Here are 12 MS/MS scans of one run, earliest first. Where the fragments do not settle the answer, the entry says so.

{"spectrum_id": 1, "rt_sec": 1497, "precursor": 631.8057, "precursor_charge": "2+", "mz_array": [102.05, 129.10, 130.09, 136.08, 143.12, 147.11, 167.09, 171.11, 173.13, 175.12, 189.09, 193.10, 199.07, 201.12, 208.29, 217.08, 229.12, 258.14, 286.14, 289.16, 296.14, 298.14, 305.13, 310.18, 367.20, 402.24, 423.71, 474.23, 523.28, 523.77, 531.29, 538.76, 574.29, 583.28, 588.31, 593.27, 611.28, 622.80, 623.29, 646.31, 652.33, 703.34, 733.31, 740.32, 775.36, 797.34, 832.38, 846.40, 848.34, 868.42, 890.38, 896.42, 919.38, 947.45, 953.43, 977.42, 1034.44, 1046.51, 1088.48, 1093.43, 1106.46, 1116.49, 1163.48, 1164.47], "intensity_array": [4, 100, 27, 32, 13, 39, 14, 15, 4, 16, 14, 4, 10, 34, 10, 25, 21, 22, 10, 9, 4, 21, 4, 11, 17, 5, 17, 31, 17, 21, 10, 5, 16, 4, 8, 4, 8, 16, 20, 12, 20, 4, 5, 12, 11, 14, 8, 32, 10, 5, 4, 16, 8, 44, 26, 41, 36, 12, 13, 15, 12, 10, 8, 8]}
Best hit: DTVTH[+57.0215]EGVGYK - 90%
Measured neutral mass: 1261.597 Da
Peak labels: imm(E) = 102.05, y1-H2O = 129.10, y1-NH3 = 130.09, imm(Y) = 136.08, y1 = 147.11, int. TV-CO = 173.13, a2 = 189.09, b2-H2O = 199.07, int. TV = 201.12, b2 = 217.08, int. EGV = 286.14, int. TH[+57.0215] = 296.14, b3-H2O = 298.14, y2 = 310.18, y3 = 367.20, y7++ = 423.71, y8++ = 474.23, y5 = 523.28, y9++ = 523.77, y10++ = 574.29, a5 = 583.28, b5-H2O = 593.27, b5 = 611.28, precursor-H2O++ = 622.80, precursor-NH3++ = 623.29, y6 = 652.33, b6 = 740.32, b7 = 797.34, y7 = 846.40, a8 = 868.42, b8 = 896.42, y8 = 947.45, b9 = 953.43, y9 = 1046.51, b10 = 1116.49

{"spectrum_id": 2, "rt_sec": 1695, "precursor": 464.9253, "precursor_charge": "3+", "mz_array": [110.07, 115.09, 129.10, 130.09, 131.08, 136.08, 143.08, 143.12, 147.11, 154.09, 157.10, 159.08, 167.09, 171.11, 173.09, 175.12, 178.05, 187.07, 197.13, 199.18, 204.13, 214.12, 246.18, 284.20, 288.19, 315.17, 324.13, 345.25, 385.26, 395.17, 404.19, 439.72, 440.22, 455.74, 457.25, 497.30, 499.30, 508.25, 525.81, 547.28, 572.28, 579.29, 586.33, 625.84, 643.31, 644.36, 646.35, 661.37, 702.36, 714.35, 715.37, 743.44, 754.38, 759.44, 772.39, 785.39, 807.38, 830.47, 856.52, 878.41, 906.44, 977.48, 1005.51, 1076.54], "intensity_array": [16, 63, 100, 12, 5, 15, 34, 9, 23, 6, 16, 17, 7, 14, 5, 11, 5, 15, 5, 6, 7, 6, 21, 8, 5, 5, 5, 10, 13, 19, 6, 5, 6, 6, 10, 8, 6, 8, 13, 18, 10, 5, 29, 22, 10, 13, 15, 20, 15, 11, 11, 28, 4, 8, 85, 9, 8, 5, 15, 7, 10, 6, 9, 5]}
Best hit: AAAEH[+57.0215]IGNQVVVK - 50% or AAAE[+57.0215]HIGNQVVVK - 25%
Too few site-determining ions to place the modification firmly.
Measured neutral mass: 1391.754 Da
Peak labels, assuming the first: imm(H) = 110.07, a2 = 115.09, y1-H2O = 129.10, y1-NH3 = 130.09, b2 = 143.08, y1 = 147.11, b3 = 214.12, y2 = 246.18, y3 = 345.25, int. AEH[+57.0215] = 395.17, int. AEH[+57.0215]I = 508.25, y9++ = 525.81, y11++ = 625.84, y12++ = 661.37, y7 = 743.44, y8 = 856.52

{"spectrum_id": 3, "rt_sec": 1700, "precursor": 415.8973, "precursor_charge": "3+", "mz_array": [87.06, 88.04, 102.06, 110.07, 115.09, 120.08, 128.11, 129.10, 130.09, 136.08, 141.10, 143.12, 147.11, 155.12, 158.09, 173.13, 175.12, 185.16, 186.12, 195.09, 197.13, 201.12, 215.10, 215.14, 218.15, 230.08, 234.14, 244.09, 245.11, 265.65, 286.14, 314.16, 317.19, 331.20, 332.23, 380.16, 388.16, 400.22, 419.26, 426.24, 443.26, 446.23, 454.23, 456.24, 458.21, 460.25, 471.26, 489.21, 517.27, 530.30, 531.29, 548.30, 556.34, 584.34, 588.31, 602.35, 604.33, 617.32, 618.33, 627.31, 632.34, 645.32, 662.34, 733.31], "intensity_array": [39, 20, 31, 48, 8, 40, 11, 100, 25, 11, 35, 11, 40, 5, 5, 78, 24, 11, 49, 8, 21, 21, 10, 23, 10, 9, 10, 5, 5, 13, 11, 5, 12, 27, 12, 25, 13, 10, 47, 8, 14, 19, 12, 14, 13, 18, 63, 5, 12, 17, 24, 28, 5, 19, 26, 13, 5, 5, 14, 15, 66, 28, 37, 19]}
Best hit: [+57.0215]-KVDALNESGKK - 60% or K[+57.0215]VDALNESGKK - 10%
Too few site-determining ions to place the modification firmly.
Measured neutral mass: 1244.670 Da
Peak labels, assuming the first: imm(N) = 87.06, imm(D) = 88.04, imm(E) = 102.06, y1-H2O = 129.10, y1-NH3 = 130.09, y1 = 147.11, b1 = 186.12, y5-H2O++ = 265.65, int. VDA = 286.14, y3 = 332.23, b3 = 400.22, y4 = 419.26, a4 = 443.26, b4-NH3 = 454.23, b4 = 471.26, y5-H2O = 530.30, y5 = 548.30, b5 = 584.34, y6-NH3 = 645.32, y6 = 662.34

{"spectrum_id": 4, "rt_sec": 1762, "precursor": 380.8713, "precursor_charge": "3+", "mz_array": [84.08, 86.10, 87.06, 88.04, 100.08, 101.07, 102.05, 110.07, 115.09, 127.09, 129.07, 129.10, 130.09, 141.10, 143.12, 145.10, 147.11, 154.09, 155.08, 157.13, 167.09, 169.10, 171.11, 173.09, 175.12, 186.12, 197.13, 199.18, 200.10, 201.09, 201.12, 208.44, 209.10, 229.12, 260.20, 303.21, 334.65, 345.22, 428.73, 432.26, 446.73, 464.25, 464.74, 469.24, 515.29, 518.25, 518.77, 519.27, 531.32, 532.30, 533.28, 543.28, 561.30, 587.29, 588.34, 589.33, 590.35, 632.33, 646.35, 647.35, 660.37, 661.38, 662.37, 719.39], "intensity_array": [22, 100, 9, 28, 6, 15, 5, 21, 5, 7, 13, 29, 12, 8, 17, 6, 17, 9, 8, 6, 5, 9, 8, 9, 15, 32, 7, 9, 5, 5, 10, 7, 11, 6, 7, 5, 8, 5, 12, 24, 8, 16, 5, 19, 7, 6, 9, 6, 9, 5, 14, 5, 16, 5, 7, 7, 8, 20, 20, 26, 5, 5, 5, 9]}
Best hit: NVAHGH[+57.0215]AHIK - 35% or NVAHGHAH[+57.0215]IK - 35% or NVAH[+57.0215]GHAHIK - 5%
Too few site-determining ions to place the modification firmly.
Measured neutral mass: 1139.592 Da
Peak labels, assuming the first: imm(K-NH3) = 84.08, imm(L/I) = 86.10, a1 = 87.06, imm(H) = 110.07, y1-H2O = 129.10, y1-NH3 = 130.09, y1 = 147.11, a2 = 186.12, y2 = 260.20, y7++ = 428.73, y8++ = 464.25, y5 = 662.37, y6 = 719.39

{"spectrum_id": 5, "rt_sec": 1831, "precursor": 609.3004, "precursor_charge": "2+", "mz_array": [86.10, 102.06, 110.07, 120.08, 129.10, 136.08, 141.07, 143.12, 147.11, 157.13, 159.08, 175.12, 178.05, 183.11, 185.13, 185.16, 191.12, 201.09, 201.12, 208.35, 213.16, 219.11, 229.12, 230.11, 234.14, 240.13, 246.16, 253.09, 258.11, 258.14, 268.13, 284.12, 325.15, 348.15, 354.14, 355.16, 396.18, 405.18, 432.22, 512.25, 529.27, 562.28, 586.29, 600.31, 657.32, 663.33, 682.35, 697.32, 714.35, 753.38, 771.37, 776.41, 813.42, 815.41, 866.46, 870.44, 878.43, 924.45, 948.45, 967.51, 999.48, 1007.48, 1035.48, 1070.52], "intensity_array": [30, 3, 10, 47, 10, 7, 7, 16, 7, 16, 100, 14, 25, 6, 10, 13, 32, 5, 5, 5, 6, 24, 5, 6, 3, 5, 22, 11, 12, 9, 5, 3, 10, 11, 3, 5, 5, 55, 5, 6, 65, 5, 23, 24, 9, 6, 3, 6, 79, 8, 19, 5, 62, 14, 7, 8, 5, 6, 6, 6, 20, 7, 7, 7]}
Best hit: FAE[+57.0215]VNAPGEAR - 75%
Measured neutral mass: 1216.586 Da
Peak labels: imm(E) = 102.06, imm(F) = 120.08, y1 = 175.12, a2 = 191.12, int. EA = 201.09, b2 = 219.11, int. AE[+57.0215]-CO = 230.11, y2 = 246.16, int. AE[+57.0215] = 258.11, int. PGE = 284.12, int. APGE = 355.16, b3 = 405.18, y4 = 432.22, y5-NH3 = 512.25, y5 = 529.27, y6 = 600.31, y7-NH3 = 697.32, y7 = 714.35, y8 = 813.42, y9 = 999.48, y10 = 1070.52

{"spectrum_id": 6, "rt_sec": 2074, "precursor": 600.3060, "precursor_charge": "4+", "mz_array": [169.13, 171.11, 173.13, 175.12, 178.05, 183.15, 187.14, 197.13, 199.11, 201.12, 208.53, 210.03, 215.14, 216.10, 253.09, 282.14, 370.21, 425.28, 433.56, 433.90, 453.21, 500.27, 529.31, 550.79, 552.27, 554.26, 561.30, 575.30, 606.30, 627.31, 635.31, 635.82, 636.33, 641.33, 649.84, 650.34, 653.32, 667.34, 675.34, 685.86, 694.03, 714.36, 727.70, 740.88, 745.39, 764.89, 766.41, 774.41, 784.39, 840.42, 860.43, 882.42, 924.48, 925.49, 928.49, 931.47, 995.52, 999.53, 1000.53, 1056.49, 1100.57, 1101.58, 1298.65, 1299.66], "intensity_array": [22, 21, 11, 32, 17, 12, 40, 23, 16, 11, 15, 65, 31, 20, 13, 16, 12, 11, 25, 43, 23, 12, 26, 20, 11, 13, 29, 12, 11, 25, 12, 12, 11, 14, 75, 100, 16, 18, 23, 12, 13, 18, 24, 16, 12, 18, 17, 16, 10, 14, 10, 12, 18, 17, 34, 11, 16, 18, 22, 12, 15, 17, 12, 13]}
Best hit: no reliable match
Measured neutral mass: 2397.195 Da

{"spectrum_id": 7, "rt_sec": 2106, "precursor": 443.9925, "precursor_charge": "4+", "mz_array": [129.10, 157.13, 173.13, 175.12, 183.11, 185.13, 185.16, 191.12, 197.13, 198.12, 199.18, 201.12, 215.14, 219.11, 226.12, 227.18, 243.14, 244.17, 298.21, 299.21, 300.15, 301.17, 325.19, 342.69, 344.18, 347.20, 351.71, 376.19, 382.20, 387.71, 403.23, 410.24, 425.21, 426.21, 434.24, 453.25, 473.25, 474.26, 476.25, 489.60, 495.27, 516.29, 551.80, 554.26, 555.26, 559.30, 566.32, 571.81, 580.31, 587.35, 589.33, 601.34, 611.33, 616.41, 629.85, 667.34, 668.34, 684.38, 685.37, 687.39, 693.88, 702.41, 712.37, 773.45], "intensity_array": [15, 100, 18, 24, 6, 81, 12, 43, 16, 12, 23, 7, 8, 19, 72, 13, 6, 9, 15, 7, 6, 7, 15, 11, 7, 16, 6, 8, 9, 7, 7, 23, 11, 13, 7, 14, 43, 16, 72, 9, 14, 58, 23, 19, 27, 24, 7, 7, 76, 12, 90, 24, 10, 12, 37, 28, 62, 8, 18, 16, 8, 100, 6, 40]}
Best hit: not identified
Measured neutral mass: 1771.941 Da

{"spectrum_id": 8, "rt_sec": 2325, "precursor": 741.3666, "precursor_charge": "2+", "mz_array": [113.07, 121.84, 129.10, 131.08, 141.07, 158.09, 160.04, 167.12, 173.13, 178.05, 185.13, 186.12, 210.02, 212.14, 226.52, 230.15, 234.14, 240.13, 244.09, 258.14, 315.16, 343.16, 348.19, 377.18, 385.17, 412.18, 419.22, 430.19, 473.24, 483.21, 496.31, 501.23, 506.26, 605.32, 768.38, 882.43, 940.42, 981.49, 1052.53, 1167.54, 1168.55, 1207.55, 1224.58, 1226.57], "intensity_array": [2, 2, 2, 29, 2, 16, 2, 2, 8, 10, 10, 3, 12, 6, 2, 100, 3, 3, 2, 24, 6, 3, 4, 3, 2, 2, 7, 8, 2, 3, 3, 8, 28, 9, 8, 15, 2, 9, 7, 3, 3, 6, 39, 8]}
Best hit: [+57.0215]-TVGDAVNYVSANSK - 45%
Measured neutral mass: 1480.719 Da
Peak labels: y1-H2O = 129.10, a1 = 131.08, a2 = 230.15, y2 = 234.14, b2-H2O = 240.13, int. GDA = 244.09, b2 = 258.14, b3 = 315.16, int. VGDA = 343.16, y3 = 348.19, int. VNY = 377.18, b4-H2O = 412.18, y4 = 419.22, b4 = 430.19, a5 = 473.24, b5-H2O = 483.21, b5 = 501.23, y5 = 506.26, y6 = 605.32, y7 = 768.38, y8 = 882.43, y9 = 981.49, y10 = 1052.53, y12-NH3 = 1207.55, y12 = 1224.58

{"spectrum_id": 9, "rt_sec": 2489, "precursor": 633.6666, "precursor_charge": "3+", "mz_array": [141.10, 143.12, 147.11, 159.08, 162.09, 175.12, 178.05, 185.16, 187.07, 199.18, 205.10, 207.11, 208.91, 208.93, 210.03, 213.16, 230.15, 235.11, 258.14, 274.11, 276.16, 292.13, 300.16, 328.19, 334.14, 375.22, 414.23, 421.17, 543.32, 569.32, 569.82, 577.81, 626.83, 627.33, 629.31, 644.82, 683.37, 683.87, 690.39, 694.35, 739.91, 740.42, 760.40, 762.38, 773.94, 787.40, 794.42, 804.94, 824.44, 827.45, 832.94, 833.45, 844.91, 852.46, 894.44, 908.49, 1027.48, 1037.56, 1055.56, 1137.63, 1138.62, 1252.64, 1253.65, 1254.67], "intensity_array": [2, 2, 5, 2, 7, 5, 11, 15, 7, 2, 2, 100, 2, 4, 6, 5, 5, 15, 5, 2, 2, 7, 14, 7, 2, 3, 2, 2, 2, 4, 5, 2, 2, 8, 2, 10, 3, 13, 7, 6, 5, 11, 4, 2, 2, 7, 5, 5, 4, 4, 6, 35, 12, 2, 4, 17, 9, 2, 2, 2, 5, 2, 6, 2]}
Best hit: SFGELLDTKPEH[+57.0215]LVEK - 45% or SFGELLDTKPE[+57.0215]HLVEK - 30%
Too few site-determining ions to place the modification firmly.
Measured neutral mass: 1897.978 Da
Peak labels, assuming the first: y1 = 147.11, int. GE-CO = 159.08, int. LV-CO = 185.16, int. GE = 187.07, int. FG = 205.10, a2 = 207.11, int. LV = 213.16, int. TK = 230.15, b2 = 235.11, y2-H2O = 258.14, b3-H2O = 274.11, y2 = 276.16, b3 = 292.13, int. GEL = 300.16, int. FGE = 334.14, y3 = 375.22, b4 = 421.17, y9++ = 569.32, y9++ M+1 = 569.82, y10++ = 626.83, y11++ = 683.37, y12++ = 739.91, b7 = 762.38, y14-NH3++ = 824.44, y14++ = 832.94, y7 = 908.49, y9 = 1137.63, y10 = 1252.64

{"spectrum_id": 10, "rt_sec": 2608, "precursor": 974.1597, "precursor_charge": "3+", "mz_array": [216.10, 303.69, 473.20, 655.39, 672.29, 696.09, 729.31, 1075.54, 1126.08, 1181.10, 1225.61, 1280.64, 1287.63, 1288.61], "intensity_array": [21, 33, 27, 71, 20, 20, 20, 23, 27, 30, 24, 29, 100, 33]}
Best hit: [+57.0215]-TGEQAQGVVGLHQTGLPDEYQPGLNVR - 35%
Measured neutral mass: 2919.457 Da
Peak labels: b2 = 216.10, b4 = 473.20, y6 = 655.39, b6 = 672.29, b7 = 729.31, y9 = 1075.54, y11 = 1287.63

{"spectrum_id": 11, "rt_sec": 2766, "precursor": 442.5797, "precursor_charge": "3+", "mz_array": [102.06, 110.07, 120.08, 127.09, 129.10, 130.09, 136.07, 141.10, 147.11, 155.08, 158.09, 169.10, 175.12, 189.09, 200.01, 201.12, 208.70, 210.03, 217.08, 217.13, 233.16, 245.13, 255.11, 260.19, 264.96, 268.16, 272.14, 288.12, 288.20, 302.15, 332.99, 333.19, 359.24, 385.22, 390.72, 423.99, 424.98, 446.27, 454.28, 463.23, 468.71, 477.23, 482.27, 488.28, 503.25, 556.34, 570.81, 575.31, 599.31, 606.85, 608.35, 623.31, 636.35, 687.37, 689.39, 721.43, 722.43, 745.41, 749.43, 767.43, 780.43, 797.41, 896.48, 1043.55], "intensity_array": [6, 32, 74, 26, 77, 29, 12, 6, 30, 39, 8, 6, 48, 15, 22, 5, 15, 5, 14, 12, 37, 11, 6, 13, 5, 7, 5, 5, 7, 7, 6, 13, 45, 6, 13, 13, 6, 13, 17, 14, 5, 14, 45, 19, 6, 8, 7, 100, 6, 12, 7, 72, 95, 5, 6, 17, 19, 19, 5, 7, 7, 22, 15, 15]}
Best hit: KGPFVDDH[+57.0215]LLK - 30% or KGPFVD[+57.0215]DHLLK - 20% or KGPFVDD[+57.0215]HLLK - 20%
Too few site-determining ions to place the modification firmly.
Measured neutral mass: 1324.717 Da
Peak labels, assuming the first: imm(H) = 110.07, imm(F) = 120.08, y1-H2O = 129.10, y1-NH3 = 130.09, y1 = 147.11, b2-NH3 = 169.10, y2 = 260.19, int. GPF = 302.15, y5-NH3++ = 333.19, b8-NH3++ = 468.71, b8++ = 477.23, y9++ = 570.81, y10++ = 599.31, y6 = 797.41, y7 = 896.48, y8 = 1043.55

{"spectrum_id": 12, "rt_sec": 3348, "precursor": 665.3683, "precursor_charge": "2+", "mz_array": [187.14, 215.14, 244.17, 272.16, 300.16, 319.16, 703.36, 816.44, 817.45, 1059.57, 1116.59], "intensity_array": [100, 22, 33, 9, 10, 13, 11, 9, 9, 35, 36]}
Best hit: TIGELIAEALD[+57.0215]K - 35% or TIGELIAE[+57.0215]ALDK - 5%
Too few site-determining ions to place the modification firmly.
Measured neutral mass: 1328.722 Da
Peak labels, assuming the first: a2 = 187.14, b2 = 215.14, a3 = 244.17, b3 = 272.16, int. IGE = 300.16, y2 = 319.16, y6 = 703.36, y7 = 816.44

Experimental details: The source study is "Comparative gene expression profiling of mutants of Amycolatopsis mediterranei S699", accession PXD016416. The material is from Amycolatopsis mediterranei S699. Conditions of this sample: material: cells. Digestion of the proteins employed trypsin. Spectra were acquired on Q Exactive.